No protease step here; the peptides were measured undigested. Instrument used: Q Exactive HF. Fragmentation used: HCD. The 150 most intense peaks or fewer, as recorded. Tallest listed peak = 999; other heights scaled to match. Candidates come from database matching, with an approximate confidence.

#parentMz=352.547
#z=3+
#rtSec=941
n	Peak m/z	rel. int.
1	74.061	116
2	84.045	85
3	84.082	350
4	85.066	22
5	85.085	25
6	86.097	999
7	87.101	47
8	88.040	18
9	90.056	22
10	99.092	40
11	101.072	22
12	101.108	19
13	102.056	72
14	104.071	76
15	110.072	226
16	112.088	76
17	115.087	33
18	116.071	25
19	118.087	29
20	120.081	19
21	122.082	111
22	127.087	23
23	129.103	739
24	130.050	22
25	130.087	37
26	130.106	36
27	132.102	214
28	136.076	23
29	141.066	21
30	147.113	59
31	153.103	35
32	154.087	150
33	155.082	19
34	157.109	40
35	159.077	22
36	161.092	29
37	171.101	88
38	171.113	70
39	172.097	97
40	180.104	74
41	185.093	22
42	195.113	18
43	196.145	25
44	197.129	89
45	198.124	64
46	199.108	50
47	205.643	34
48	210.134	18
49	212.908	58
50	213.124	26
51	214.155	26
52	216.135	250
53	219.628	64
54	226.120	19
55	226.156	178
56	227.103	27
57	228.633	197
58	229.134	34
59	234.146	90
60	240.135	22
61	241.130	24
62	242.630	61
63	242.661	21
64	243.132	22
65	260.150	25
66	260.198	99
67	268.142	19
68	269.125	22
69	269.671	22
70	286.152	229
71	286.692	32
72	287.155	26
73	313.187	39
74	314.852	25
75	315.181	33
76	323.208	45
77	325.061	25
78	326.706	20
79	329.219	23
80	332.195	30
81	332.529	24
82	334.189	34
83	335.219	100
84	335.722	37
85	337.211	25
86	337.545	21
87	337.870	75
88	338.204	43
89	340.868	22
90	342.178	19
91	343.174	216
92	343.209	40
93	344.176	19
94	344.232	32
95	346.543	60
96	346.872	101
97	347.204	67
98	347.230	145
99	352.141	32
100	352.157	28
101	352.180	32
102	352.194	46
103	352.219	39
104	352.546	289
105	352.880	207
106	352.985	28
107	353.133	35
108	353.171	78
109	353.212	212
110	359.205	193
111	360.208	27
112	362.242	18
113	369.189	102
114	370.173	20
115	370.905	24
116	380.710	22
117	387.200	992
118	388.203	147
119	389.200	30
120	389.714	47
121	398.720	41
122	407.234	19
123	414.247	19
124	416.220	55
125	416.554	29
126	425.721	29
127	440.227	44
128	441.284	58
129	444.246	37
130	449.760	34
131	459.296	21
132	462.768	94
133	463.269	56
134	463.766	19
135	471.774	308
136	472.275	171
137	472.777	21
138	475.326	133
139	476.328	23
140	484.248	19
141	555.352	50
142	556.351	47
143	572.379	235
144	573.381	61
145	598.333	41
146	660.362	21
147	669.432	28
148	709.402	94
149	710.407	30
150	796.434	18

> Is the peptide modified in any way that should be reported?
No, none.

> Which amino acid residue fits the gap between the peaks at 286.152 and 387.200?
They sit 101.048 apart, and that matches threonine (T) (residue mass 101.048).

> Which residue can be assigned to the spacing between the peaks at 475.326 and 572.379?
The separation is 97.053, consistent with proline (P) at residue mass 97.053.

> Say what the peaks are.
132.102 [y(1)], 260.198 [y(2)], 347.230 [y(3)], 475.326 [y(4)], 572.379 [y(5)], 286.692 [y(5)(2+)], 669.432 [y(6)], 335.219 [y(6)(2+)], 286.152 [b(2)], 387.200 [b(3)], 242.630 [b(4)(2+)], 709.402 [b(6)], 796.434 [b(7)], 398.720 [b(7)(2+)], 462.768 [b(8)(2+)], 329.219 [y(3)-18], 555.352 [y(5)-17], 326.706 [y(6)-17(2+)], 268.142 [b(2)-18], 269.125 [b(2)-17], 369.189 [b(3)-18], 370.173 [b(3)-17], 389.714 [b(7)-18(2+)], 359.205 [a(3)], 346.543 [precursor-18(3+)], 346.872 [precursor-17(3+)], 352.546 [precursor(3+)], 171.113 [int TP-28], 195.113 [int PP], 198.124 [int KS-18], 199.108 [int TP], 216.135 [int KS], 226.156 [int PK], 313.187 [int PKS], 323.208 [int PPK], 344.232 [int KSK], 441.284 [int PKSK], 74.061 [imm. T], 84.045 [imm. E-18], 84.082 [imm. K-17], 86.097 [imm. L/I], 101.108 [imm. K], 102.056 [imm. E], 112.088 [imm. R-17], 85.085 [imm. K-17+i], 87.101 [imm. L/I+i], 243.132 [b(4)(2+)+i], 287.155 [b(2)+i], 335.722 [y(6)(2+)+i], 347.204 [precursor-17(3+)+i], 352.880 [precursor(3+)+i], 360.208 [a(3)+i], 388.203 [b(3)+i], 463.269 [b(8)(2+)+i], 463.766 [b(8)(2+)+2i], 476.328 [y(4)+i], 573.381 [y(5)+i], 710.407 [b(6)+i]

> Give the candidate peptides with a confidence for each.
RETPPKSKL (99%)

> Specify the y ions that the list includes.
y1, y2, y3, y4, y5 and y6.

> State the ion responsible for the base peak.
The identity of the m/z 86.097 peak is imm. L/I: the immonium ion of leucine or isoleucine.

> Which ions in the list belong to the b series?
b2, b3, b4, b6, b7 and b8.